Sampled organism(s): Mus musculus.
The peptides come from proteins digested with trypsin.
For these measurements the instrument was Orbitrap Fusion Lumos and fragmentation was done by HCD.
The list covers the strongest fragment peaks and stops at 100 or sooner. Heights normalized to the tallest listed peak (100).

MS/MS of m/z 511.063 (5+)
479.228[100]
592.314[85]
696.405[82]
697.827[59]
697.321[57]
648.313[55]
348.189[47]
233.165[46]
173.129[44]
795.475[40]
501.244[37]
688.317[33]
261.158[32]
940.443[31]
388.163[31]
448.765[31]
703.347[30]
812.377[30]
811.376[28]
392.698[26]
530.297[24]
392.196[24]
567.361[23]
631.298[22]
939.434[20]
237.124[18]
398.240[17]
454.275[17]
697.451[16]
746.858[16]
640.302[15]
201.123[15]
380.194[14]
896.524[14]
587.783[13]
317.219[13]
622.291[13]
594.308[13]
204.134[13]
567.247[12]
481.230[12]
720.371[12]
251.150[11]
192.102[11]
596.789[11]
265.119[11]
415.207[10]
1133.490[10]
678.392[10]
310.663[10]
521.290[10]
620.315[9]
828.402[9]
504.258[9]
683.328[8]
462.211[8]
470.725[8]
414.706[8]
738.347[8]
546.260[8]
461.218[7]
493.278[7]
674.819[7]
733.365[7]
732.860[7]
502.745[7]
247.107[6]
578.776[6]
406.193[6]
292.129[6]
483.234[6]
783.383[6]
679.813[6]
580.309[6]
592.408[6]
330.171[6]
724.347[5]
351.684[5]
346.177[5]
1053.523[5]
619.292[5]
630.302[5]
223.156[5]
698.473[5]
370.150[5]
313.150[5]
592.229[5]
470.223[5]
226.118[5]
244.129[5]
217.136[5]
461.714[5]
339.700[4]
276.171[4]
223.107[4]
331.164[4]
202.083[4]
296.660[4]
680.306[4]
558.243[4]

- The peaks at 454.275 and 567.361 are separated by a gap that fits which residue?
  Taking the difference yields 113.086, in agreement with leucine or isoleucine (L/I), residue mass 113.084.

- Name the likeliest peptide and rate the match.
  FIFKESHDSTSNVYTVELHIGK (very strong, 99%)

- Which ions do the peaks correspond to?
  204.134 (y2), 317.219 (y3), 454.275 (y4), 567.361 (y5), 696.405 (y6), 795.475 (y7), 398.240 (y7^2), 896.524 (y8), 448.765 (y8^2), 530.297 (y9^2), 261.158 (b2), 502.745 (b8^2), 546.260 (b9^2), 596.789 (b10^2), 640.302 (b11^2), 697.321 (b12^2), 746.858 (b13^2), 828.402 (b14^2), 619.292 (b16^3), 783.383 (b20^3), 678.392 (y6-H2O), 339.700 (y6-H2O^2), 521.290 (y9-H2O^2), 587.783 (b10-H2O^2), 631.298 (b11-H2O^2), 688.317 (b12-H2O^2), 738.347 (b13-NH3^2), 233.165 (a2), 380.194 (internal-ELH), 493.278 (internal-ELHI), 697.827 (b12^2 iso1)
Probable second peptide in the scan: SYHIFYQIMSNK [z=3] - 348.189 (y3), 388.163 (b3), 479.228 (y4), 501.244 (b4), 592.314 (y5), 648.313 (b5), 720.371 (y6), 811.376 (b6), 939.434 (b7)